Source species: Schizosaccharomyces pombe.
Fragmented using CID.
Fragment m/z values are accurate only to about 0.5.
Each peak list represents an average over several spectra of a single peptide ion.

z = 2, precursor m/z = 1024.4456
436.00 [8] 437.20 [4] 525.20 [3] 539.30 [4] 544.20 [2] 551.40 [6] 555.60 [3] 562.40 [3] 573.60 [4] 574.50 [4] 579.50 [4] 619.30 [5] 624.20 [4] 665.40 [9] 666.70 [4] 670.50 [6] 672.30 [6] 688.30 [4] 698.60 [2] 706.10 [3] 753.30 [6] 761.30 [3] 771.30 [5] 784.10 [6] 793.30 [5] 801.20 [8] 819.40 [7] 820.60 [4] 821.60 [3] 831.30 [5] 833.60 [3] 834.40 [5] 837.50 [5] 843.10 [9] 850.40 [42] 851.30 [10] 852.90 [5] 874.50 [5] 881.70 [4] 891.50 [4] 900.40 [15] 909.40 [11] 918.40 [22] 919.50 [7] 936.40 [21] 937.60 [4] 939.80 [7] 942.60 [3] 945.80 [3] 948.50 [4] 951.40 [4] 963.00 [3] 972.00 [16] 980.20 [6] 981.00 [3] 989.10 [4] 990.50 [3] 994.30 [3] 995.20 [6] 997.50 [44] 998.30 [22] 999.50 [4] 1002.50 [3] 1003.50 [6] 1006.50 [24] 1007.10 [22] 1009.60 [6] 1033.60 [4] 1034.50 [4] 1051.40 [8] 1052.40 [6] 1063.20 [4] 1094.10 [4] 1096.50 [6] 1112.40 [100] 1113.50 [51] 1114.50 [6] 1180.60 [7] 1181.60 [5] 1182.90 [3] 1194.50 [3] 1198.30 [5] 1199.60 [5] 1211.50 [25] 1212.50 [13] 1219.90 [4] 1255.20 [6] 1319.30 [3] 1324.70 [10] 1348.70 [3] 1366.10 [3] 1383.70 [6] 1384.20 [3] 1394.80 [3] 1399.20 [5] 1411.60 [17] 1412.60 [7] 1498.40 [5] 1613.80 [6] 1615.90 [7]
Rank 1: TEDSGFSLVDFGQNDSSSR
Assignment confidence: 99%
Other possibilities: none close
Mods: none
Molecular formula: C84H126N24O36
Explained intensity: 55%
Cleavages seen: 10 of 18
Protein match: Survival factor 2 (svf2, Q9HGN8)
Residues: 130-148
Ion assignments:
  436.00 y4
  619.30 b6-18
  665.40 y6
  793.30 y7
  819.40 b8-18
  820.60 b8-18 13C
  843.10 y16-18^2+
  850.40 y8
  851.30 y8 13C
  900.40 y17-18^2+
  909.40 y17^2+
  918.40 b9-18
  919.50 b9-18 13C
  936.40 b9
  937.60 b9 13C
  997.50 y9
  1051.40 b10
  1052.40 b10 13C
  1112.40 y10
  1113.50 y10 13C
  1194.50 y11-17
  1211.50 y11
  1212.50 y11 13C
  1324.70 y12
  1383.70 b13
  1411.60 y13
  1412.60 y13 13C